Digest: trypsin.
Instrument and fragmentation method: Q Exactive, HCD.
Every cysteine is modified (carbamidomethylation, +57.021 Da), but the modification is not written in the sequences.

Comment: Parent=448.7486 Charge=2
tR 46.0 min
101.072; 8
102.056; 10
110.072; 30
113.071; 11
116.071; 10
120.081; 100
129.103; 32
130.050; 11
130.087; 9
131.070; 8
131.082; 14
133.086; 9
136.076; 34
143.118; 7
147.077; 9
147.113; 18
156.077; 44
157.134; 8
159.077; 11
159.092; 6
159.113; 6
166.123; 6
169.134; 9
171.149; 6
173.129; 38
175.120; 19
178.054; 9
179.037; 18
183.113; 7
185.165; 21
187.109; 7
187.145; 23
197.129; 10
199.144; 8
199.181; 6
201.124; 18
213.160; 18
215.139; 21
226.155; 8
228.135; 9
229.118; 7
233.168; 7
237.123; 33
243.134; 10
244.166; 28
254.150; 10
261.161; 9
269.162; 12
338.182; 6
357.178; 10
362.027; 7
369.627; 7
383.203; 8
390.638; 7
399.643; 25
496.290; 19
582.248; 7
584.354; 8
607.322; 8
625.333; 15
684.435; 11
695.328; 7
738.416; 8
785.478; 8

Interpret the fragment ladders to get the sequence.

Neutral mass 895.483 Da (precursor m/z 448.7486, 2+).

The y series goes from the C-terminus, and its starting value is water plus a proton (19.018):
y1 156.077: +137.059 = H
y2 269.162: +113.085 = L/I
y3 383.203: +114.041 = N
y4 496.290: +113.087 = L/I
y5 625.333: +129.043 = E
y6 738.416: +113.083 = L/I
Beyond the last y ion, up to the whole peptide (MH+): 158.07 = a mass that would fit A + S, or G + T

From these steps alone: [158.07]LELNLH. Leu and Ile weigh the same, so both are written L.

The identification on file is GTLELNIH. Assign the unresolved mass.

GT accounts for the 158.07 gap (calc. 158.069).
Its calculated mass is 895.476 Da, and the precursor gives 895.483.

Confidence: near certain
Annotation: {"y1": 156.077, "imm H": 110.072, "a3": 244.166, "y4": 496.290, "y5": 625.333, "a2": 131.082, "y2": 269.162, "b2": 159.077, "b3-H2O": 254.150, "imm E": 102.056, "int. ELN": 357.178, "y6": 738.416, "y5-H2O": 607.322, "y3": 383.203}